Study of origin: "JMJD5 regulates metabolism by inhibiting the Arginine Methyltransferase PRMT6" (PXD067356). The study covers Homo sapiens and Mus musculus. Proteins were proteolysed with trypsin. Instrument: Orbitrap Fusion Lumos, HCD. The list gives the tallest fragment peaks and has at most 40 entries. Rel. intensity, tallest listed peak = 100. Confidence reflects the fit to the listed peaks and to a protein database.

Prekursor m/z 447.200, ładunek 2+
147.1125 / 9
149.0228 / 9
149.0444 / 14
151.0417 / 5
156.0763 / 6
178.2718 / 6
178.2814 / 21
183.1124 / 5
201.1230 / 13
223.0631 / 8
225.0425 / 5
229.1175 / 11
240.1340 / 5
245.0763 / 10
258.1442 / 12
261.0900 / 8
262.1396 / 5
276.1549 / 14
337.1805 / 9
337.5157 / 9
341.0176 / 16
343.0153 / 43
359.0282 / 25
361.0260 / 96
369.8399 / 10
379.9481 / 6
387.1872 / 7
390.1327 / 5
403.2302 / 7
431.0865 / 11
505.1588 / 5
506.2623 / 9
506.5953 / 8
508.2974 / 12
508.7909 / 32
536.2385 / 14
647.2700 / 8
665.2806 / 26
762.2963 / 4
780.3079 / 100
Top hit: IDEMEEK [99%]
Formula: C36H60N8O16S; Residues whose order the peaks leave open: M4-E5
Ion assignments: {"780.3079": "y6", "665.2806": "y5", "276.1549": "y2", "536.2385": "y4", "201.1230": "a2", "258.1442": "y2-H2O", "229.1175": "b2", "147.1125": "y1", "647.2700": "y5-H2O", "387.1872": "y3-H2O", "505.1588": "internal DEME", "390.1327": "internal EME", "762.2963": "y6-H2O"}